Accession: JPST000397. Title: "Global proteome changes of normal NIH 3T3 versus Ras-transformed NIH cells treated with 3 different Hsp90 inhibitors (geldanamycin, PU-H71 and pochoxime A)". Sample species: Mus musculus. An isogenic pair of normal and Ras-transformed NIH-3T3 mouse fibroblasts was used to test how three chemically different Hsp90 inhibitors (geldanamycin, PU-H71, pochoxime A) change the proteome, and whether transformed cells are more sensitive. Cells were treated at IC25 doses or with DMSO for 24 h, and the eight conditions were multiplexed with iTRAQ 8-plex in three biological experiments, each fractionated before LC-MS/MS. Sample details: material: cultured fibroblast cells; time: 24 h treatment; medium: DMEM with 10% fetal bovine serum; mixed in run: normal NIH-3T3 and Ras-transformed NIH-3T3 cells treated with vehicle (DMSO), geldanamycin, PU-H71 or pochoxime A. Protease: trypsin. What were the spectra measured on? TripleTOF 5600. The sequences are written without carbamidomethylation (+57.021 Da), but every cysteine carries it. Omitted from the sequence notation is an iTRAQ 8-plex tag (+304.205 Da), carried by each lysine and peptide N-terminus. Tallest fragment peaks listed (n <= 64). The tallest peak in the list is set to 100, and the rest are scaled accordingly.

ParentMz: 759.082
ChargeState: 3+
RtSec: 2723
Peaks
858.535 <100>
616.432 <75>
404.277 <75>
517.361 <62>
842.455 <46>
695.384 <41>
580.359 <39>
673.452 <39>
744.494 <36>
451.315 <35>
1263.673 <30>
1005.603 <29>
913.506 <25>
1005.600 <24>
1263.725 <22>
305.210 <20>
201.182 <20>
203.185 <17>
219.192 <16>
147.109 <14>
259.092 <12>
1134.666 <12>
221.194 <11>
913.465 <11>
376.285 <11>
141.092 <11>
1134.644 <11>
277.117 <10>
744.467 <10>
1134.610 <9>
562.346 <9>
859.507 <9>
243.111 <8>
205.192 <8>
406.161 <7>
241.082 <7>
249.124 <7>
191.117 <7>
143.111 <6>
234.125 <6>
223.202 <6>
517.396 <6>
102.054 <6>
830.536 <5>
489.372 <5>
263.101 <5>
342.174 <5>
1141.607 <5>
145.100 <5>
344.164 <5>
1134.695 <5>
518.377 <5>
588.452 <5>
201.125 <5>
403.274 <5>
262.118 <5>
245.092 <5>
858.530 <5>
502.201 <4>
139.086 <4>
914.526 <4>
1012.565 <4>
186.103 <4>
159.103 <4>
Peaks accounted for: 451.315 [y1], 580.359 [y2], 695.384 [y3], 842.455 [y4], 913.506 [y5], 1012.565 [y6], 1141.607 [y7], 404.277 [b1], 517.361 [b2], 616.432 [b3], 673.452 [b4], 744.494 [b5], 858.535 [b6], 1005.603 [b7], 1134.644 [b8], 1263.673 [b9], 562.346 [y2-H2O], 376.285 [a1], 489.372 [a2], 830.536 [a6], 234.125 [NF-CO internal], 241.082 [EE-H2O internal], 249.124 [FE-CO internal], 259.092 [EE internal], 262.118 [NF internal], 263.101 [FD internal], 277.117 [FE internal], 342.174 [VGAN internal], 406.161 [FEE internal], 102.054 [immonium E], 305.210 [whole tag]
Assignment: VLVGANFEEVAFDEK (confidence 0.99)
Molecular formula: C90[13C]14H163N23[15N]2O31
Backbone bonds with an ion: 14 of 14
Taxon: Mus musculus
Observed mass: 2274.224 Da